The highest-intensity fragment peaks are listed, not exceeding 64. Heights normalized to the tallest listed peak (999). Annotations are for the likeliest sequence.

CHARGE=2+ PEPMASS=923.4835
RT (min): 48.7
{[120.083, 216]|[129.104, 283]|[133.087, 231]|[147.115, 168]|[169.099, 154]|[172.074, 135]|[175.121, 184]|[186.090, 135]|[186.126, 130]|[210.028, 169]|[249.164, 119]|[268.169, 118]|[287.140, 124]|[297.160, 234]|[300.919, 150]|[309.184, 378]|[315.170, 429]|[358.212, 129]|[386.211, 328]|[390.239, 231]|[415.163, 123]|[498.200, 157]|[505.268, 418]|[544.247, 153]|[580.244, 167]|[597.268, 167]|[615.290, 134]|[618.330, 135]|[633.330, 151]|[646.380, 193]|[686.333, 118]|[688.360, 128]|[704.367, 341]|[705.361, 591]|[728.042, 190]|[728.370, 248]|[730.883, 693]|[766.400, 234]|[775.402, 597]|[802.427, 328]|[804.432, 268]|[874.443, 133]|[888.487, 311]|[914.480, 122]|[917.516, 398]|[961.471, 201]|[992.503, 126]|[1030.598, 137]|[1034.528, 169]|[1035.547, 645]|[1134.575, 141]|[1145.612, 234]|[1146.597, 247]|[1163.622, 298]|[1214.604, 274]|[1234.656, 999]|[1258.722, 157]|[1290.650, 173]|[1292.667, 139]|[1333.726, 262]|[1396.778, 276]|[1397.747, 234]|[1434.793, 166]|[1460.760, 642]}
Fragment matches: 175.121 y1 | 287.140 y2-NH3 | 297.160 b3-H2O | 315.170 b3 | 358.212 a4 | 386.211 b4 | 544.247 PAM(+15.99)DI internal | 618.330 y5 | 705.361 y6 | 730.883 y13++ | 766.400 y14++ | 804.432 y7 | 914.480 p-H2O++ | 917.516 y8 | 1030.598 y9 | 1292.667 y11 | 1460.760 y13
Ranked matches:
- VTNAPAM(+15.99)DILVSSNLER | firm, 99%
Formula: C77H132N22O28S | Monoisotopic mass: 1844.9302 Da | Matched intensity: 31% | Backbone bonds with an ion: 9 of 16 | Stretches of unproven order: V1-N3, P5-A6, M7-D8, S13-E16

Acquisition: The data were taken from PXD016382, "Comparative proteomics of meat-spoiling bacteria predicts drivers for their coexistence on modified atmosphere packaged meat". The sample: material: bacterial cells; medium: meat simulation medium; time: exponential growth phase. Peptides were produced with trypsin as the protease. Spectra were acquired by HCD fragmentation; the instrument was Q Exactive HF-X.